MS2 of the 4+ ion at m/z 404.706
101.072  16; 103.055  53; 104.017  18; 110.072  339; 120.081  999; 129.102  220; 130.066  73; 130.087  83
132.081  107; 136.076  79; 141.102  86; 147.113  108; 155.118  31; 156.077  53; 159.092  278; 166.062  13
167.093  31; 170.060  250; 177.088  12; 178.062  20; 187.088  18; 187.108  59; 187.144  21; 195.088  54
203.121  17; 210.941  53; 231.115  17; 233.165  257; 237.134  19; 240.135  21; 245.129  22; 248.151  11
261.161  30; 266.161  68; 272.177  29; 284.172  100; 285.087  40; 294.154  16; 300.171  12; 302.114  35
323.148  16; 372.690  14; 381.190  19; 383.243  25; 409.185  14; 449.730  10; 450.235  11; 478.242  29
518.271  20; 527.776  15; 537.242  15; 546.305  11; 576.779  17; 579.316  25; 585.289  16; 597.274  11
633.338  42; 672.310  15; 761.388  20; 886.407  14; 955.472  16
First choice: FLWDVGHQSYVHK
ID confidence: high
Monoisotopic mass: 1614.7943 Da
Backbone bonds with an ion: 10 of 12
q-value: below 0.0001
Residues the ladder does not order: F1-L2, H7-Q8
Assigned peaks:
m/z 101.072: Q immonium
m/z 110.072: H immonium
m/z 120.081: F immonium
m/z 129.102: y(1)-H2O
m/z 130.087: y(1)-NH3
m/z 136.076: Y immonium
m/z 147.113: y(1)
m/z 159.092: W immonium
m/z 167.093: int GH-CO
m/z 195.088: int GH
m/z 233.165: a(2)
m/z 237.134: int VH
m/z 261.161: b(2)
m/z 266.161: y(2)-H2O
m/z 272.177: int LW-CO
m/z 284.172: y(2)
m/z 294.154: int VGH
m/z 300.171: int LW
m/z 302.114: int WD
m/z 323.148: int GHQ
m/z 372.690: y(6)-NH3++
m/z 383.243: y(3)
m/z 409.185: int DVGH
m/z 449.730: y(7)++
m/z 450.235: y(7)++ iso1
m/z 478.242: y(8)++
m/z 527.776: y(9)++
m/z 546.305: y(4)
m/z 576.779: y(10)-NH3++
m/z 585.289: y(10)++
m/z 633.338: y(5)
m/z 955.472: y(8)

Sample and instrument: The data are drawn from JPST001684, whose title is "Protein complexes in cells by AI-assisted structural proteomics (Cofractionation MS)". Species: Bacillus subtilis subsp. subtilis str. 168. Sample details: strain: 168. The proteins had been digested by trypsin. What were the spectra measured on? Q Exactive.